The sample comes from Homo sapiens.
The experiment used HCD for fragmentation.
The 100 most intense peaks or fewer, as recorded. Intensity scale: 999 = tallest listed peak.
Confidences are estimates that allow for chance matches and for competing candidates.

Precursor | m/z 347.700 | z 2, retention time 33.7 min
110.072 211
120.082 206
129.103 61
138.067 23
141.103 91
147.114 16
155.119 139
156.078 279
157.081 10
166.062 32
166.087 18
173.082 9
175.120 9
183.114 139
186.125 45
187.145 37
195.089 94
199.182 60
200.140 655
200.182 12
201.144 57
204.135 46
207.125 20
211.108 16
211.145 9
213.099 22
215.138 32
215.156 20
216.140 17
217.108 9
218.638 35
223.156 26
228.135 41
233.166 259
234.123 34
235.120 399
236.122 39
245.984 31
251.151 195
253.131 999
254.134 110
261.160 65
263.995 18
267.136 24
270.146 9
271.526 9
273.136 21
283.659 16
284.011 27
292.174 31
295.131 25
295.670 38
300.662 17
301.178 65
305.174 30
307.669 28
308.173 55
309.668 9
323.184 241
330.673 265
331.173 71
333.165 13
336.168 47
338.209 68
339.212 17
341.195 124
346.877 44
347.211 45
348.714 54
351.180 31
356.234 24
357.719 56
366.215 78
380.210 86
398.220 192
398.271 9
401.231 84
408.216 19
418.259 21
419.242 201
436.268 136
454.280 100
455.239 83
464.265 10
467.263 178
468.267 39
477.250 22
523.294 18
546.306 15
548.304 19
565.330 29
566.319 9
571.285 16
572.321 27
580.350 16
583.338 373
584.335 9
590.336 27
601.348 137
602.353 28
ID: NITLPH (prob. 0.90)
Modified residues: none
Chemical formula: C31H51N9O9
Intensity explained: 39%
Bonds covered: 5 of 5
Observed mass: 693.385 Da
Peak labels: [(110.072, "H immonium"), (138.067, "y(1)-H2O"), (156.078, "y(1)"), (157.081, "y(1) isotope"), (200.140, "a(2)"), (201.144, "a(2) isotope"), (211.108, "b(2)-NH3"), (228.135, "b(2)"), (235.120, "y(2)-H2O"), (236.122, "y(2)-H2O isotope"), (253.131, "y(2)"), (254.134, "y(2) isotope"), (366.215, "y(3)"), (467.263, "y(4)"), (468.267, "y(4) isotope"), (580.350, "y(5)")]